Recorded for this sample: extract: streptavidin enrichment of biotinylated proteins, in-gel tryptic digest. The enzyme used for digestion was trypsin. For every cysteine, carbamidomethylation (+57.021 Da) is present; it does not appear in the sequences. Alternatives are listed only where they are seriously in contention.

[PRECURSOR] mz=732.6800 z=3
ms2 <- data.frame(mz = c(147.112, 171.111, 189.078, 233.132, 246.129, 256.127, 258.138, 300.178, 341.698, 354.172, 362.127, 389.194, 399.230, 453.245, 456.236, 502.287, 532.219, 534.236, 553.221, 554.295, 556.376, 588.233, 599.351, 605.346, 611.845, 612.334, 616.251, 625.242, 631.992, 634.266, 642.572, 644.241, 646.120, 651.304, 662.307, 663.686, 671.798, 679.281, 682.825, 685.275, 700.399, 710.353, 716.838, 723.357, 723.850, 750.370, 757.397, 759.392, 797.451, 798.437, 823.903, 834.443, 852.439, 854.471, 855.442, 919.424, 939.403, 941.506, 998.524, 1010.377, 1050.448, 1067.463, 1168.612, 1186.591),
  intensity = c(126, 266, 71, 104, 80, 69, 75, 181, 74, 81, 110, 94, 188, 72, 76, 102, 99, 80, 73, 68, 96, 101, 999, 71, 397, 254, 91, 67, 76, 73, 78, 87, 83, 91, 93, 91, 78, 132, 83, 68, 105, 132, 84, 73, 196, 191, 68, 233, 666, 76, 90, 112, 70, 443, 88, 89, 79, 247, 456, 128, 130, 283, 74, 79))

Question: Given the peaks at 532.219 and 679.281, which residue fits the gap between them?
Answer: A gap of 147.062 fits phenylalanine (F), residue mass 147.068.

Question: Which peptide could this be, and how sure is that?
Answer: AVSNCFPYAGMGSGPTPGAQVK
P(correct): 99%
Other possibilities: n/a

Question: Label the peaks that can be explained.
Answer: 147.112 -> y1 | 171.111 -> b2 | 256.127 -> GPT internal | 300.178 -> y6++ | 341.698 -> y7-H2O++ | 354.172 -> b4-H2O | 399.230 -> y8++ | 453.245 -> PGAQV internal | 532.219 -> b5 | 599.351 -> y6 | 679.281 -> b6 | 700.399 -> y7 | 750.370 -> y16-H2O++ | 797.451 -> y8 | 823.903 -> y17-H2O++ | 854.471 -> y9 | 939.403 -> b8 | 941.506 -> y10 | 998.524 -> y11 | 1050.448 -> b10-NH3 | 1067.463 -> b10 | 1186.591 -> y13